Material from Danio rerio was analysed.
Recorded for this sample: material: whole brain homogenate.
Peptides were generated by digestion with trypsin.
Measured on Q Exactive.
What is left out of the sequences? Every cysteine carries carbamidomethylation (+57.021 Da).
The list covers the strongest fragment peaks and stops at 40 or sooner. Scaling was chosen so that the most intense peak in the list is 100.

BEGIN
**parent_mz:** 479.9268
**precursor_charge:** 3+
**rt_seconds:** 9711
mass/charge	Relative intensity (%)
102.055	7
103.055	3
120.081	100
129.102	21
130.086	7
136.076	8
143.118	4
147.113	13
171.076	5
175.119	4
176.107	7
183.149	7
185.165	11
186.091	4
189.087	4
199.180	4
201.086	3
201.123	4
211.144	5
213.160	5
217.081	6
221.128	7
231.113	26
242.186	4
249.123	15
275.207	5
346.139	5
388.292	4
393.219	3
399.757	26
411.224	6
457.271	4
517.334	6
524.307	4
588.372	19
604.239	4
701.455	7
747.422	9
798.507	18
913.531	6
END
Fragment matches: 120.081 (imm. F) | 399.757 (y7++) | 129.102 (y1-H2O+) | 588.372 (y5+) | 798.507 (y7+) | 249.123 (a2+) | 147.113 (y1+) | 183.149 (internal PL-CO) | 701.455 (y6+) | 130.086 (y1-NH3+) | 102.055 (a1+) | 913.531 (y8+) | 411.224 (internal PLAE) | 217.081 (internal TD) | 517.334 (y4+) | 275.207 (y2+) | 211.144 (internal PL) | 189.087 (internal TD-CO) | 388.292 (y3+) | 524.307 (internal PLAEI) | 242.186 (internal IK) | 457.271 (y8++) | 201.086 (internal AE)
Best hit: EFFTDPLAEIKK (confident, 99%)
Chemical formula: C68H104N14O20
Calculated monoisotopic mass: 1436.7551 Da
Mass error: +2.4 ppm
Intensity explained: 72%
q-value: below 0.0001
Source protein: Complement factor I (cfi, A0AC58IMY0)
Location: 426-437
Measured neutral mass: 1436.759 Da
Residues whose order the peaks leave open: E1-T4